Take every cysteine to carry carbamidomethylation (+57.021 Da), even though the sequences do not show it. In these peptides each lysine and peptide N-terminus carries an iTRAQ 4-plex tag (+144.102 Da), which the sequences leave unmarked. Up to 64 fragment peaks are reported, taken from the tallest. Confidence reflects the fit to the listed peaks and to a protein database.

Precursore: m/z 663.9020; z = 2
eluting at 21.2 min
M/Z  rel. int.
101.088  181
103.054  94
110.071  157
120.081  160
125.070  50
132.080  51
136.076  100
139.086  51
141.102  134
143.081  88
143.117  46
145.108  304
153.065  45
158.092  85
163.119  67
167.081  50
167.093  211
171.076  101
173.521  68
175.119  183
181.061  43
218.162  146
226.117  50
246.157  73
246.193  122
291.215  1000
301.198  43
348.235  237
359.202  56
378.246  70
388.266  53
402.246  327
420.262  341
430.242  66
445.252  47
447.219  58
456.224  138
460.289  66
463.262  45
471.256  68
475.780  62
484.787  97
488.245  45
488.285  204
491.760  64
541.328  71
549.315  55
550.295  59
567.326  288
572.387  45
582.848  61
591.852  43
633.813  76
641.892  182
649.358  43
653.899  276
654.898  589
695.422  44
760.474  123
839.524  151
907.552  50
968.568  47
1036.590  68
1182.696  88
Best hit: TIEKFEK
Match confidence: near certain
Alternative assignments: n/a
Mods: only the fixed ones | Mass error: -1.9 ppm | Matched intensity: 53% | Backbone bonds with an ion: 6 of 6 | Observed mass: 1325.789 Da | Order not shown by the fragments: none
What each peak is:
m/z 120.081: Imm-F
m/z 145.108: whole tag
m/z 218.162: a1
m/z 246.157: b1
m/z 291.215: y1
m/z 402.246: y2-H2O
m/z 420.262: y2
m/z 460.289: a3
m/z 475.780: y5-H2O^2
m/z 484.787: y5^2
m/z 488.285: b3
m/z 541.328: y6^2
m/z 549.315: y3-H2O
m/z 550.295: y3-NH3
m/z 567.326: y3
m/z 654.898: parent-H2O^2
m/z 760.474: b4
m/z 839.524: y4
m/z 907.552: b5
m/z 968.568: y5
m/z 1036.590: b6

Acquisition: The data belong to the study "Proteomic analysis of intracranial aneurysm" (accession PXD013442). The sample was prepared from Homo sapiens. Sample conditions: material: brain vessel tissue; groups in itraq mix: control and three intracranial aneurysm subgroups (pooled). Proteins were proteolysed with trypsin. Peptides were fragmented with HCD and the spectra were recorded on LTQ Orbitrap.